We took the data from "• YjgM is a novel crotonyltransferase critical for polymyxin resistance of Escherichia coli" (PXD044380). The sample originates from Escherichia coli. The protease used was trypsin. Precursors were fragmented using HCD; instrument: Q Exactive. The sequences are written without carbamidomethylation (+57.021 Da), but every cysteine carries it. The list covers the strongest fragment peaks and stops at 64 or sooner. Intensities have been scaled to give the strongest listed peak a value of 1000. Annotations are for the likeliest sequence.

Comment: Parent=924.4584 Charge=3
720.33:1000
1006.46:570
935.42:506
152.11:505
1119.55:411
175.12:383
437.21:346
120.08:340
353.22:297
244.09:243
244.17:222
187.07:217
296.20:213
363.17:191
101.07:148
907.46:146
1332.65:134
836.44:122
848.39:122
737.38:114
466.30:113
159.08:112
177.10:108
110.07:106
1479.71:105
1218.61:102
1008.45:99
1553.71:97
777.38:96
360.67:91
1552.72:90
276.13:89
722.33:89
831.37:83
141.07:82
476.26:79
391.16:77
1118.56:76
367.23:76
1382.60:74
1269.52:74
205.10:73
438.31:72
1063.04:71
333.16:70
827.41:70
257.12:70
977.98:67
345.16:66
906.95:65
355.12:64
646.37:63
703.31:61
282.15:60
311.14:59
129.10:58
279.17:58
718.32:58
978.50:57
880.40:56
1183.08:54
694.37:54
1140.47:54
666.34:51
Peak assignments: 175.12 (y1+); 437.21 (y3+); 720.33 (y6+); 360.67 (y6++); 848.39 (y7+); 935.42 (y8+); 1006.46 (y9+); 1119.55 (y10+); 1218.61 (y11+); 1332.65 (y12+); 1479.71 (y13+); 906.95 (y15++); 977.98 (y17++); 1063.04 (y19++); 187.07 (b2+); 244.09 (b3+); 391.16 (b4+); 718.32 (b7+); 777.38 (b14++); 703.31 (y6-NH3+); 831.37 (y7-NH3+); 1118.56 (y20-NH3++); 159.08 (a2+); 363.17 (a4+); 177.10 (GF-CO internal); 205.10 (GF internal); 257.12 (QQ internal); 276.13 (FQ internal); 333.16 (GFQ internal); 476.26 (AAHK[Crotonyl] internal); 101.07 (Q immonium); 110.07 (H immonium); 120.08 (F immonium)
Best match: GEGFQQAVAAHK[Crotonyl]FNVLASQPADFDR
Posterior probability: 99%
Mass error: +2.5 ppm
Cleavages seen: 17 of 24
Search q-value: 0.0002
Protein: Ribose import binding protein RbsB (rbsB, P02925)
Residues: 167-191
Organism: Escherichia coli
Order not shown by the fragments: G1-E2, H11-K12, P20-D22, F23-D24